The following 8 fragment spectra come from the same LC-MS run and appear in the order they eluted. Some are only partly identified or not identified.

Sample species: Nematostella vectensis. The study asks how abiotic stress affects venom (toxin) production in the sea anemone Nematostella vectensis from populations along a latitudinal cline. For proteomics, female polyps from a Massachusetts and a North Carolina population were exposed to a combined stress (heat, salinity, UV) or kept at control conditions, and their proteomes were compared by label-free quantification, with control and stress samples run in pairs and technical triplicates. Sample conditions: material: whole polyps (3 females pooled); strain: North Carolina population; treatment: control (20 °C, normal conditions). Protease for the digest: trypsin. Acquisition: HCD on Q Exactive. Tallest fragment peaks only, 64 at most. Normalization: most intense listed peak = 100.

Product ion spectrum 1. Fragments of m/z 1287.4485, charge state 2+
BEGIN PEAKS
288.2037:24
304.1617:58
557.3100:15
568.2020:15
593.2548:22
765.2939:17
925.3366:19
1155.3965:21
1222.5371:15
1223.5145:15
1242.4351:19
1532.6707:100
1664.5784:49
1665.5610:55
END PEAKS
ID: GSC[+57.0215]TSSDN[+0.9840]VC[+57.0215]DFSDDC[+57.0215]GDSSDER with an M+1 precursor (50%); else GSC[+57.0215]TSSDNVC[+57.0215]DFSDDC[+57.0215]GDSSDER with an M+2 precursor (35%)
Fragment assignments (top candidate): {"304.1617": "y2 +ER", "593.2548": "y5 +SSD", "765.2939": "y7 +GD", "925.3366": "y8 +C[+57.0215]", "1155.3965": "y10 +DD", "1242.4351": "y11 +S"}

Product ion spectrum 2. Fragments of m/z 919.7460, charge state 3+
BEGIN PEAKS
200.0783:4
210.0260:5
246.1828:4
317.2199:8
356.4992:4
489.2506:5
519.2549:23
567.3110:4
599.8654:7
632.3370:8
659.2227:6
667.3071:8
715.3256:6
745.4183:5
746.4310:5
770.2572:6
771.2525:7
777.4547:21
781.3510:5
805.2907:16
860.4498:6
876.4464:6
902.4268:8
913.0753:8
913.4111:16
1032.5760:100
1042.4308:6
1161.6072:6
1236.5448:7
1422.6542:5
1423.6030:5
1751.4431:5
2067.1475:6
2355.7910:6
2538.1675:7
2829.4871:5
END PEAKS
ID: EGGERPTEGEKYGETC[+57.0215]DDILGATDR with an M+2 precursor (90%)
Calculated mass: 2754.2039 Da
Explained intensity: 24%
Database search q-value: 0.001
Order taken from the database: E1-G9, K11-Y12, G13-E14, T15-D17, G21-R25
Fragment assignments: {"519.2549": "y5", "632.3370": "y6 +L", "745.4183": "y7 +I", "860.4498": "y8 +D", "1236.5448": "y11 +TC[+57.0215]D", "913.4111": "b9", "1042.4308": "b10 +E", "667.3071": "b12++ +KY", "913.0753": "precursor-H2O+++"}

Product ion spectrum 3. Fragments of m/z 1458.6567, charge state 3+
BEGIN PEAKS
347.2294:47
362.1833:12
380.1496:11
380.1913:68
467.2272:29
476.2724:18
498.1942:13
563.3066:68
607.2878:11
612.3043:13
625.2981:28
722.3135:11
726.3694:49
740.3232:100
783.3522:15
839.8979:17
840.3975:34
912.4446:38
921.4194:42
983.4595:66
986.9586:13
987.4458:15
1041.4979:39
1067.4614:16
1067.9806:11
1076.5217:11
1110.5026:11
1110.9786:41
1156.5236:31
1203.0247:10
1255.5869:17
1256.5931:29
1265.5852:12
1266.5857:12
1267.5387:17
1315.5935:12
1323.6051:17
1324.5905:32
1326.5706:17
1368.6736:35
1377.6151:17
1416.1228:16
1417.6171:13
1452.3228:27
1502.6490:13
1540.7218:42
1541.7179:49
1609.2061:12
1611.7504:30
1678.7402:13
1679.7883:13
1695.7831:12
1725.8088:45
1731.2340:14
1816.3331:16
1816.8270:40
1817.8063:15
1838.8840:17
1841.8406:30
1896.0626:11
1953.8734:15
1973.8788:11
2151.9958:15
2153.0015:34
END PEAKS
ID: LEHSSADSRPGQGEN[+0.9840]LYMC[+57.0215]SPSEINAGDIVDEWYSEISK with an M+2 precursor (50%); else LEHSSADSRPGQ[+0.9840]GENLYMC[+57.0215]SPSEINAGDIVDEWYSEISK with an M+2 precursor (30%); else LEHSSADSRPGQGENLYMC[+57.0215]SPSEINAGDIVDEWYSEISK with an M+3 precursor (10%)
Fragment assignments (top candidate): {"347.2294": "y3 +ISK", "476.2724": "y4 +E", "563.3066": "y5 +S", "726.3694": "y6 +Y", "912.4446": "y7 +W", "1041.4979": "y8 +E", "1156.5236": "y9 +D", "1255.5869": "y10 +V", "1368.6736": "y11 +I", "1540.7218": "y13 +GD", "1611.7504": "y14 +A", "1725.8088": "y15 +N", "1838.8840": "y16 +I", "2151.9958": "y19 +PSE", "1076.5217": "y19++", "1816.8270": "y32++", "380.1913": "b3 +LEH", "467.2272": "b4 +S", "625.2981": "b6 +SA", "740.3232": "b7 +D", "983.4595": "b9 +SR", "1265.5852": "b12 +PGQ", "1679.7883": "b16", "840.3975": "b16++", "1973.8788": "b18 +YM", "987.4458": "b18++", "1067.4614": "b19++ +C[+57.0215]", "1110.9786": "b20++ +S", "1203.0247": "b22++ +PS", "1267.5387": "b23++ +E", "1502.6490": "b28++", "1067.9806": "y19-NH3++", "1609.2061": "y28-H2O++", "362.1833": "b3-H2O", "607.2878": "b6-H2O", "722.3135": "b7-H2O", "1315.5935": "b24-NH3++", "1452.3228": "precursor-NH3+++", "380.1496": "internal-YSE", "612.3043": "internal-PSEINA", "1256.5931": "y10 isotope", "1266.5857": "b12 isotope", "1541.7179": "y13 isotope", "2153.0015": "y19 isotope"}

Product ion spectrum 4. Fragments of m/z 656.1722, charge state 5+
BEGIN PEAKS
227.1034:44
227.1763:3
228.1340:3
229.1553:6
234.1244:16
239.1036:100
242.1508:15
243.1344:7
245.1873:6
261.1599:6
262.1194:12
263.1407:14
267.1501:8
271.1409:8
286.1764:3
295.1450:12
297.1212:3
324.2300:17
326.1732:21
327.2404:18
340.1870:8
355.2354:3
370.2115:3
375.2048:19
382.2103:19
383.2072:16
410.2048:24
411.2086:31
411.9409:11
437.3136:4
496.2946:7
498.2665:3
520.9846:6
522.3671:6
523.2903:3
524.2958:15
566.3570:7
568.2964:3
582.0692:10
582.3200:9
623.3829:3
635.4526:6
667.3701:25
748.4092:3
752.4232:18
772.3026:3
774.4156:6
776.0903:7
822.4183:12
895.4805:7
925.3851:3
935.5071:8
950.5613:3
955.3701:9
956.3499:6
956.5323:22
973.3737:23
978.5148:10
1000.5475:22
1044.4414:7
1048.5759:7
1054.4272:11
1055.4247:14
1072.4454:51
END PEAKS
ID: VVPLLLEGEPEVPLELDSALKDAVHLDHVK with an M+2 precursor (90%)
Calculated mass: 3273.7860 Da
Explained intensity: 11%
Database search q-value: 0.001
Order taken from the database: V1-L5, E7-E9, P10-V12, P13-L14, E15-L16, D17-V24, H25-L26, D27-K30
Fragment assignments: {"498.2665": "y4", "748.4092": "y6 +HL", "774.4156": "y14++", "895.4805": "y16++ +EL", "1000.5475": "y18++ +PL", "667.3701": "y18+++", "522.3671": "b5", "635.4526": "b6 +L", "950.5613": "b9 +EGE", "229.1553": "y2-NH3"}

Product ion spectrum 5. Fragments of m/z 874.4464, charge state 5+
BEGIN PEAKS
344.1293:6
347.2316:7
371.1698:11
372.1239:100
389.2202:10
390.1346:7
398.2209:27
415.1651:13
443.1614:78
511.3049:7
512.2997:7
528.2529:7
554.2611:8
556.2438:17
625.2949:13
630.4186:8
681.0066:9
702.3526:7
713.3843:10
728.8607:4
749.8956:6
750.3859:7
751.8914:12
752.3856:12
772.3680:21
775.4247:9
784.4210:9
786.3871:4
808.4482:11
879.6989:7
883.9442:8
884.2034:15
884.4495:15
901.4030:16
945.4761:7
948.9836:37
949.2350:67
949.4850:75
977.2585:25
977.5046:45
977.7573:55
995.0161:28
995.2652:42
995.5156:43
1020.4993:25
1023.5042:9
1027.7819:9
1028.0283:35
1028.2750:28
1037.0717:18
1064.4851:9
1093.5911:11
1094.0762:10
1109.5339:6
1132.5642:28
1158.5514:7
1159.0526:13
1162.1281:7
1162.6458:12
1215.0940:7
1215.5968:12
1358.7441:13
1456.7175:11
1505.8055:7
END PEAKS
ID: EEMAIFLHPESSPEMSEVHILETIEDIDRDKDGLISLK with an M+2 precursor (60%); else something else (40%)
Fragment assignments: {"347.2316": "y3 +SLK", "630.4186": "y6 +GLI", "1037.0717": "y18++", "1093.5911": "y19++ +I", "1162.1281": "y20++ +H", "1132.5642": "y30+++", "390.1346": "b3 +EEM", "372.1239": "b3-H2O", "443.1614": "b4-H2O", "556.2438": "b5-H2O", "398.2209": "internal-FLH", "511.3049": "internal-IFLH"}

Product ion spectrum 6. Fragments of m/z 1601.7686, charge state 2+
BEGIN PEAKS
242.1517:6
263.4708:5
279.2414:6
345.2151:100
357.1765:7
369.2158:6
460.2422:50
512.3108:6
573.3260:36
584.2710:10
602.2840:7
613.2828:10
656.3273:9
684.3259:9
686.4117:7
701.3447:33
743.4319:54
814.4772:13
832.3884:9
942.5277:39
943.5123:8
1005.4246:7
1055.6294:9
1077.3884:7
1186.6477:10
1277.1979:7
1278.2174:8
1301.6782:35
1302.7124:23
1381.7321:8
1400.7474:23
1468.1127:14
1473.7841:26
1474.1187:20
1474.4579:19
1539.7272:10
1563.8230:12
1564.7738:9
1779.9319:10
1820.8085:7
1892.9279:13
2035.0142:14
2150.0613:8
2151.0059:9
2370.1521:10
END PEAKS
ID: VSSLENAMGYDAANNTYVDMIQAGIIDPTK with an M+1 precursor (99%)
Calculated mass: 3200.5006 Da
Explained intensity: 68%
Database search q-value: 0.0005
Order taken from the database: V1-A7, G9-Y10, N14-T16, P28-K30
Fragment assignments: {"345.2151": "y3 +PTK", "460.2422": "y4 +D", "573.3260": "y5 +I", "686.4117": "y6 +I", "743.4319": "y7 +G", "814.4772": "y8 +A", "942.5277": "y9 +Q", "1055.6294": "y10 +I", "1186.6477": "y11 +M", "1301.6782": "y12 +D", "1400.7474": "y13 +V", "1563.8230": "y14 +Y", "1892.9279": "y17 +NNT", "2035.0142": "y19 +AA", "2150.0613": "y20 +D", "2370.1521": "y22 +GY", "701.3447": "b7", "832.3884": "b8 +M", "369.2158": "b4-H2O", "613.2828": "b6-NH3", "684.3259": "b7-NH3", "242.1517": "internal-IQ", "357.1765": "internal-LEN"}

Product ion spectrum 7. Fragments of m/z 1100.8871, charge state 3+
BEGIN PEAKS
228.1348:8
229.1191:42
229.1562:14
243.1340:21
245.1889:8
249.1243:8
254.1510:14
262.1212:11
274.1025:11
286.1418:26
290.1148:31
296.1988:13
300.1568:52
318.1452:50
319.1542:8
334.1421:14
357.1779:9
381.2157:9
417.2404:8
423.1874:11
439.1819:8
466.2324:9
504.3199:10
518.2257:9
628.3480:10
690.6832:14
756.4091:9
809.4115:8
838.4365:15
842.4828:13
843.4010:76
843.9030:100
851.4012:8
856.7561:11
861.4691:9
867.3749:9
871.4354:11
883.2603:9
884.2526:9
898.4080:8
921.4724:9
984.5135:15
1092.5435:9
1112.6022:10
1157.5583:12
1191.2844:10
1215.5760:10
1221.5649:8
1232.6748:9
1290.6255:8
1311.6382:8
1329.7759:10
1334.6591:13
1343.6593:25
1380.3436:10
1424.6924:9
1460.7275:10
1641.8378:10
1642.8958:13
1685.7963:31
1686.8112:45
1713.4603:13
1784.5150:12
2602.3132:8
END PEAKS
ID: VTIAEVEEIIESGEIPPEDVHLSC[+57.0215]VYVDR with an M+3 precursor (60%); else something else (40%)
Fragment assignments: {"898.4080": "y7", "1685.7963": "y14", "843.4010": "y14++", "1157.5583": "y20++", "871.4354": "b8", "984.5135": "b9 +I", "296.1988": "b3-H2O", "843.9030": "y14++ isotope", "1686.8112": "y14 isotope"}

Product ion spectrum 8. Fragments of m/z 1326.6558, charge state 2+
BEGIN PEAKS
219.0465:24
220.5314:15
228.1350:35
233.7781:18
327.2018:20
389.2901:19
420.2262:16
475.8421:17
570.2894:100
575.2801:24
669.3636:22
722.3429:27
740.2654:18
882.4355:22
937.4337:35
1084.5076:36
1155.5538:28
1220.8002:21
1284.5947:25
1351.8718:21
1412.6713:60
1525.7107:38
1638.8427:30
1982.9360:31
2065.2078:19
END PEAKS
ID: NLDNLVTNELLEQAFSQFGDVER with an M+1 precursor (80%); else NLDNLVTN[+0.9840]ELLEQAFSQFGDVER (15%)
Fragment assignments (top candidate): {"575.2801": "y5", "722.3429": "y6 +F", "937.4337": "y8 +SQ", "1084.5076": "y9 +F", "1155.5538": "y10 +A", "1412.6713": "y12 +EQ", "1525.7107": "y13 +L", "1638.8427": "y14 +L", "1982.9360": "y17 +TNE", "228.1350": "b2 +NL", "570.2894": "b5 +DNL", "669.3636": "b6 +V", "327.2018": "internal-NLV"}